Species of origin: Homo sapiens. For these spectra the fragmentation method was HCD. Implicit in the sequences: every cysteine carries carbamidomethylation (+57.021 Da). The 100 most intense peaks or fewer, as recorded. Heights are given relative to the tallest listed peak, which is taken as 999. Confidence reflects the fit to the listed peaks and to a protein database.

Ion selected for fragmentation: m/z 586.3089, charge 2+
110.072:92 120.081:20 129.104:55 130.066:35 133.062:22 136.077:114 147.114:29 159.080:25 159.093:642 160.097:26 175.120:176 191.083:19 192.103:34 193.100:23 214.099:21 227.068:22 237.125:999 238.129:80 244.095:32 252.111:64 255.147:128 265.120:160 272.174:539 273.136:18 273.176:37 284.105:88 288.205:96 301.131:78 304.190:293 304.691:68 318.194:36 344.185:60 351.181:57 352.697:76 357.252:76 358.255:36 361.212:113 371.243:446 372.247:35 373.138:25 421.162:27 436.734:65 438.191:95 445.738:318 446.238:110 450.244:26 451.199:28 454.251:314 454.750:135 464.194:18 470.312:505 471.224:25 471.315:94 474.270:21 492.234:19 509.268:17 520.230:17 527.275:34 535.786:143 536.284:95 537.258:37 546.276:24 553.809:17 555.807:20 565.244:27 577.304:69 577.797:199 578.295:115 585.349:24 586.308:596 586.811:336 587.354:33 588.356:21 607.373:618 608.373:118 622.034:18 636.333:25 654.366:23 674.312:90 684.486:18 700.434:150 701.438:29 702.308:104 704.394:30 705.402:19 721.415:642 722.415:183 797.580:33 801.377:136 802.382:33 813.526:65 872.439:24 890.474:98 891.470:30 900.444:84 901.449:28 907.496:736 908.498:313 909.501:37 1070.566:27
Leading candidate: TYWNHVVPR, probability 99%
Modified residues: none
Precursor mass error: +8.4 ppm
Explained intensity: 88%
Protein match: Tectonin beta-propeller repeat-containing protein 2 (TECPR2, O15040)
Taxon: Homo sapiens
Neutral mass: 1170.603 Da
Order not shown by the fragments: none
Annotation: 175.120 is y_1; 272.174 is y_2; 371.243 is y_3; 470.312 is y_4; 607.373 is y_5; 304.190 is y_5^2; 721.415 is y_6; 361.212 is y_6^2; 907.496 is y_7; 454.251 is y_7^2; 1070.566 is y_8; 535.786 is y_8^2; 265.120 is b_2; 451.199 is b_3; 565.244 is b_4; 702.308 is b_5; 801.377 is b_6; 900.444 is b_7; 255.147 is y_2-NH3; 704.394 is y_6-NH3; 352.697 is y_6-NH3^2; 890.474 is y_7-NH3; 445.738 is y_7-NH3^2; 527.275 is y_8-NH3^2; 237.125 is a_2; 674.312 is a_5; 577.304 is precursor-H2O^2; 577.797 is precursor-NH3^2; 586.308 is precursor^2; 252.111 is int. NH; 273.136 is int. WN-CO; 301.131 is int. WN; 351.181 is int. NHV; 438.191 is int. WNH; 464.194 is int. YWN; 537.258 is int. WNHV; 110.072 is Imm-H; 136.077 is Imm-Y; 159.093 is Imm-W; 160.097 is Imm-W iso1; 238.129 is a_2 iso1; 273.176 is y_2 iso1; 304.691 is y_5^2 iso1; 372.247 is y_3 iso1; 446.238 is y_7-NH3^2 iso1; 454.750 is y_7^2 iso1; 471.315 is y_4 iso1; 536.284 is y_8^2 iso1; 578.295 is precursor-NH3^2 iso1; 586.811 is precursor^2 iso1; 608.373 is y_5 iso1; 705.402 is y_6-NH3 iso1; 722.415 is y_6 iso1; 802.382 is b_6 iso1; 891.470 is y_7-NH3 iso1; 901.449 is b_7 iso1; 908.498 is y_7 iso1; 909.501 is y_7 iso2